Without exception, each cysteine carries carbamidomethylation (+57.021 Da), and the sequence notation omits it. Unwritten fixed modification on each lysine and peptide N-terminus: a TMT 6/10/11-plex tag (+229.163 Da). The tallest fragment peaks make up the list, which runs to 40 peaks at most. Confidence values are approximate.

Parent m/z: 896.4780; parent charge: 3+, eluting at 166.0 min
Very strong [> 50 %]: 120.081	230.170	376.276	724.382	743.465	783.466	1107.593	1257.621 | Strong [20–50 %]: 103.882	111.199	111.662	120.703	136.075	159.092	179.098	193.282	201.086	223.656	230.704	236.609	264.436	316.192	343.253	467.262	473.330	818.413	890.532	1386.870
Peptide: LTWLFGCPLLPGDVAQESWLR (90%)
Mods: only the fixed ones
Calculated monoisotopic mass: 2686.4144 Da
Bond coverage: 6 of 20
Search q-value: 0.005
Residues the ladder does not order: T2-L4, G6-C7, P8-L10, P11-A15, Q16-R21
Fragment matches: 230.170 is intact tag | 1257.621 is y11 | 1107.593 is b7 | 120.081 is immonium F | 743.465 is b4 | 818.413 is y6 | 343.253 is b1 | 890.532 is b5 | 159.092 is immonium W

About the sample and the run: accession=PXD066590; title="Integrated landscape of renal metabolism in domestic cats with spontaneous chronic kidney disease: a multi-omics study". The sample derives from Felis catus. Conditions of this sample: material: kidney medulla. Proteolytic enzyme: trypsin. Analysis was carried out on Orbitrap Fusion Lumos.